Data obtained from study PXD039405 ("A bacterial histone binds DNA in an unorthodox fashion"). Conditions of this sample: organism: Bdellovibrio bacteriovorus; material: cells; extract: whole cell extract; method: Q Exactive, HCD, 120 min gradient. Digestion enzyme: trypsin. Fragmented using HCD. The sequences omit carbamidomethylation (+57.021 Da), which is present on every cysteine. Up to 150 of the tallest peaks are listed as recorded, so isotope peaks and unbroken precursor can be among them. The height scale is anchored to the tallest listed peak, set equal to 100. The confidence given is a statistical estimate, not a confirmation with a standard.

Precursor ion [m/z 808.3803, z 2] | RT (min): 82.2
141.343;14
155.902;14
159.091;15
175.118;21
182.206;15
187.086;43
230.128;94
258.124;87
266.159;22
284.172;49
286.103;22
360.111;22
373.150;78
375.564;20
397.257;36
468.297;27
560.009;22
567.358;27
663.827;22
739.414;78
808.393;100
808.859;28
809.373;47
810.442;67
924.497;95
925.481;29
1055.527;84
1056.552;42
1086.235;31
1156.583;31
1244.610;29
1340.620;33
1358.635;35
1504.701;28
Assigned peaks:
284.172: y2 +HK
397.257: y3 +L
468.297: y4 +A
567.358: y5 +V
739.414: y7 +GD
810.442: y8 +A
924.497: y9 +N
1055.527: y10 +M
1156.583: y11 +T
1358.635: y13 +DS
258.124: b2 +AW
373.150: b3 +D
266.159: y2-H2O
1340.620: y13-H2O
230.128: a2
159.091: imm(W)
Putative IDs:
1. AWDSTMNAGDVALHK | 0.99
PTMs: none
Monoisotopic mass: 1614.7460 Da
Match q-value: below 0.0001
From protein: Uncharacterized protein (Bd2212, Q6ML11)
Precursor neutral mass: 1614.746 Da